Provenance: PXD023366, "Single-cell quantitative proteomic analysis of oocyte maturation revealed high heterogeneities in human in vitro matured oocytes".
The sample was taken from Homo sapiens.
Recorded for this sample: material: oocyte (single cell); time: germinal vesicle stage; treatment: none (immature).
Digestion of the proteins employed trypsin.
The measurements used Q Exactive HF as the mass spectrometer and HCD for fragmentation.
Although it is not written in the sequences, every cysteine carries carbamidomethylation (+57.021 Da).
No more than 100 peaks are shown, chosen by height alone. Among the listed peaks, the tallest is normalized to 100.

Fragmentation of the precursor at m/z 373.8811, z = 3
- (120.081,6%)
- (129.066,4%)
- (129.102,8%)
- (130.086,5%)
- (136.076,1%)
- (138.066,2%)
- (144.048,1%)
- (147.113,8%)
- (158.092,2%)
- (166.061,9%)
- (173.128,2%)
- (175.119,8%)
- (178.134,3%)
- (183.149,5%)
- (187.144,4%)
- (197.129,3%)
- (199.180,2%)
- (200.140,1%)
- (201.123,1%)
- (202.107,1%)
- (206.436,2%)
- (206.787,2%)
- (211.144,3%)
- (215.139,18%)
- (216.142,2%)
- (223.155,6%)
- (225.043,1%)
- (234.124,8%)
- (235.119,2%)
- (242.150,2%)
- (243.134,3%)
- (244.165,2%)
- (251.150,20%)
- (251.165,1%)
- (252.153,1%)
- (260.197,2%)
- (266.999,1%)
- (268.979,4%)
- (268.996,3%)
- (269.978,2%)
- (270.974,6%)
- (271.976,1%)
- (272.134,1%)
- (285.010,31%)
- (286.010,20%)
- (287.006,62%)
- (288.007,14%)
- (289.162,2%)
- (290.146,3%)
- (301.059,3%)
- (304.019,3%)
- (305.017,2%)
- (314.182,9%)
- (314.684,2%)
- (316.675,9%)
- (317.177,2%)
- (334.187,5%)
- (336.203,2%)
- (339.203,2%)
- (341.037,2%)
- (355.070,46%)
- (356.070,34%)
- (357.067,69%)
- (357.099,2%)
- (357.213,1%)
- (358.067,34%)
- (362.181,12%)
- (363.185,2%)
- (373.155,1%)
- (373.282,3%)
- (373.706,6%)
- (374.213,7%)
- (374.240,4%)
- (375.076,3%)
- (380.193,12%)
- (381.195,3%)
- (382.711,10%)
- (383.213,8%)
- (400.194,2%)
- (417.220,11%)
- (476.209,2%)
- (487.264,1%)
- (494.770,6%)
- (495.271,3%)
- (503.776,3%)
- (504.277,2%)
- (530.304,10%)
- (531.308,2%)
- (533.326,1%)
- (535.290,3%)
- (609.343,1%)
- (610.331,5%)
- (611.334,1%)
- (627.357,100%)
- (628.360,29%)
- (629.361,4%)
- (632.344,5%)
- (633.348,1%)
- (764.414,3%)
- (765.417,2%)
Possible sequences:
1. LELHPLQNR (99%)
Chemical formula: C49H82N16O14; Cleavages seen: 8 of 8; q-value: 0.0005
Peak assignments: 175.119 y1+ +R, 289.162 y2+ +N, 417.220 y3+ +Q, 530.304 y4+ +L, 627.357 y5+ +P, 314.182 y5++, 764.414 y6+ +H, 382.711 y6++, 503.776 y8++ +EL, 243.134 b2+ +LE, 158.092 y1-NH3+, 272.134 y2-NH3+, 400.194 y3-NH3+, 610.331 y5-NH3+, 494.770 y8-H2O++, 215.139 a2+, 339.203 int PLQ, 362.181 int ELH-H2O, 380.193 int ELH, 216.142 a2+ isotope, 314.684 y5++ isotope, 363.185 int ELH-H2O isotope, 381.195 int ELH isotope, 383.213 y6++ isotope, 495.271 y8-H2O++ isotope, 504.277 y8++ isotope, 531.308 y4+ isotope, 611.334 y5-NH3+ isotope, 628.360 y5+ isotope, 629.361 y5+ 2nd isotope, 765.417 y6+ isotope